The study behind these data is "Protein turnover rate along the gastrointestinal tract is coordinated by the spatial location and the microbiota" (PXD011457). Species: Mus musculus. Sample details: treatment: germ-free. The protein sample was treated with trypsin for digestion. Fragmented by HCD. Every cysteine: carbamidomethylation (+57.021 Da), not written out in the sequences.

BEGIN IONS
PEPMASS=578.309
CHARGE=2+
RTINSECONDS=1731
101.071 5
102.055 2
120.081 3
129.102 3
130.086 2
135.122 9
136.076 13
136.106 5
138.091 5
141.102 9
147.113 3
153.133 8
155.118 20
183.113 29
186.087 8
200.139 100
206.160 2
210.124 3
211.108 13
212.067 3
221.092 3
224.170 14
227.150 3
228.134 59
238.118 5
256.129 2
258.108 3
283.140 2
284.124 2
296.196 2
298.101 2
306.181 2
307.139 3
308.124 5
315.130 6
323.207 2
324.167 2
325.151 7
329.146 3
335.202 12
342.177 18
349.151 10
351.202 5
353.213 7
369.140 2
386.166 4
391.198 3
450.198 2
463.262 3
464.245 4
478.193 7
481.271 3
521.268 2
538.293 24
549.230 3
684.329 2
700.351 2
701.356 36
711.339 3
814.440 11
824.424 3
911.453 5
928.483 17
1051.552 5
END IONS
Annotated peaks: 101.07 Q immonium, 102.06 E immonium, 135.12 y1-H2O, 136.08 Y immonium, 136.11 y1-NH3, 153.13 y1, 186.09 int GQ, 200.14 a2, 206.16 y2-H2O, 210.12 b2-H2O, 211.11 b2-NH3, 221.09 int YG, 224.17 y2, 228.13 b2, 258.11 int QE, 315.13 int GQE, 324.17 b3-H2O, 325.15 b3-NH3, 329.15 int QEA, 335.20 y3-H2O, 342.18 b3, 349.15 int YGQ, 353.21 y3, 386.17 int GQEA, 391.20 int NIY, 463.26 y4-H2O, 464.25 y4-NH3, 478.19 int YGQE, 481.27 y4, 521.27 y5-NH3, 538.29 y5, 684.33 y6-NH3, 701.36 y6, 814.44 y7, 911.45 y8-NH3, 928.48 y8
Peptide call: NLNIYGQEAK(+6)
ID confidence: 99%
Runners-up: none found
Formula: C44[13C]6H80N14O17
Calculated mass: 1154.6027 Da
From protein: Cadherin-related family member 2 (Cdhr2, E9Q7P9)
Location: 325-334
Residues the ladder does not order: N1-L2